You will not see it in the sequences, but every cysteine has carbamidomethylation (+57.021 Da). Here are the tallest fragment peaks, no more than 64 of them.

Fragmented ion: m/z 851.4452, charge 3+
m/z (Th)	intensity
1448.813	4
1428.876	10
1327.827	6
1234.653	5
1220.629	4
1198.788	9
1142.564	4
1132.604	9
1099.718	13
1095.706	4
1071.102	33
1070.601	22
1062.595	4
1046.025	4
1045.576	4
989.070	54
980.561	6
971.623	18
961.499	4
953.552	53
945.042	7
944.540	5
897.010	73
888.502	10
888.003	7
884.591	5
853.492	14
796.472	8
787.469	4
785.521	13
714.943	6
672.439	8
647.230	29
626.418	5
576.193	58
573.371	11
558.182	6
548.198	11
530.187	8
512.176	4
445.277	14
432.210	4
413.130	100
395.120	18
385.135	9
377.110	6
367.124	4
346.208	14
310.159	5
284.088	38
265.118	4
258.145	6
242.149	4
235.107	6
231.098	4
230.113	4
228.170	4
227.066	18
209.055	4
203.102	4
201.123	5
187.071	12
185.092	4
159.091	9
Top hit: EN[-17.0265]GEYALSNYTEVKSVIVKVAQK
Estimated confidence: medium, 75%
Ions assigned: internal GE 187.071; internal LS 201.123; internal TE-CO 203.102; b2-H2O 209.055; b2 227.066; internal VK 228.170; internal TE 231.098; internal YA 235.107; y2-NH3 258.145; internal YT 265.118; b3 284.088; y3 346.208; a4 385.135; b4-H2O 395.120; b4 413.130; y4 445.277; a5 548.198; b5-H2O 558.182; y5 573.371; b5 576.193; b6 647.230; y6 672.439; y13^2 714.943; y7 785.521; y14-H2O^2 787.469; y14^2 796.472; y15^2 853.492; y8 884.591; y16-H2O^2 888.003; y16-NH3^2 888.502; y16^2 897.010; y17-H2O^2 944.540; y17-NH3^2 945.042; y17^2 953.552; y9 971.623; y18-NH3^2 980.561; y18^2 989.070; b19-NH3^2 1046.025; y19^2 1070.601; y19^2 M+1 1071.102; y10 1099.718; y11 1198.788; y12 1327.827; y13 1428.876

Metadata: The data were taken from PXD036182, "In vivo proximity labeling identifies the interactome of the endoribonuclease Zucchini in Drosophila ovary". The sample material stems from Drosophila melanogaster. Conditions of this sample: material: ovary; extract: streptavidin-enriched biotinylated peptides. Protease used: trypsin. MS2 spectra: HCD, acquired on Orbitrap Eclipse.